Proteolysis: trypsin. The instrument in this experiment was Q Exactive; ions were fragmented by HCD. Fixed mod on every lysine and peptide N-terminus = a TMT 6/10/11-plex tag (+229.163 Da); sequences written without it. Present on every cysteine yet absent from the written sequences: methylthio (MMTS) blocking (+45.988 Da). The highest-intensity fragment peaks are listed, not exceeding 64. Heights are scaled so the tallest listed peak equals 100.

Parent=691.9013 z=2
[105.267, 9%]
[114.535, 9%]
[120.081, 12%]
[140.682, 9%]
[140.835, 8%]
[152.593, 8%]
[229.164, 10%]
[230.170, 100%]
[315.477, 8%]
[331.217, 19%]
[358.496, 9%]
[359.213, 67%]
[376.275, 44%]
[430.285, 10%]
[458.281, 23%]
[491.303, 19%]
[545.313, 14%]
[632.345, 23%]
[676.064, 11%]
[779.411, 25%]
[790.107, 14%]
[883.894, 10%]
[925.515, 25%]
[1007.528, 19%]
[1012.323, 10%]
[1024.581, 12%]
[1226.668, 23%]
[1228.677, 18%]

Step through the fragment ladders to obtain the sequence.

Converting the precursor at m/z 691.9013 (2+) to neutral mass gives 1381.788 Da.

y ladder as read from the C-terminus, with water plus a proton (19.018) as the base:
y1 376.275: +357.257 = K(+229.16)
y2 491.303: +115.028 = D
y? 925.515: +434.212 = an unassigned stretch
y? 1024.581: +99.066 = V
What is left from the last y ion to MH+: 358.21 = E with the terminal +229.16

b ladder as read from the N-terminus, with a proton (1.007) as the base:
b1 359.213: +358.206 = E with the terminal +229.16
b2 458.281: +99.068 = V
b3 545.313: +87.032 = S
b4 632.345: +87.032 = S
b5 779.411: +147.066 = F
b7 1007.528: +228.117 = possibly D + L/I, or E + V (order not shown)
Last b ion to whole peptide (MH+, less water): 357.26 = K(+229.16)

From b 779.411, y 491.303 and the neutral mass: 113.09 = L/I

Record: peptide EVSSFIDK, matched; mass 1381.786 Da, calculated. The mass differences alone cannot distinguish L from I.

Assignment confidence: 0.99
Fragment ions:
120.081: imm. F
230.170: cleaved tag
331.217: a1
359.213: b1
376.275: y1
430.285: a2
458.281: b2
491.303: y2
545.313: b3
632.345: b4
779.411: b5
925.515: y6
1007.528: b7
1024.581: y7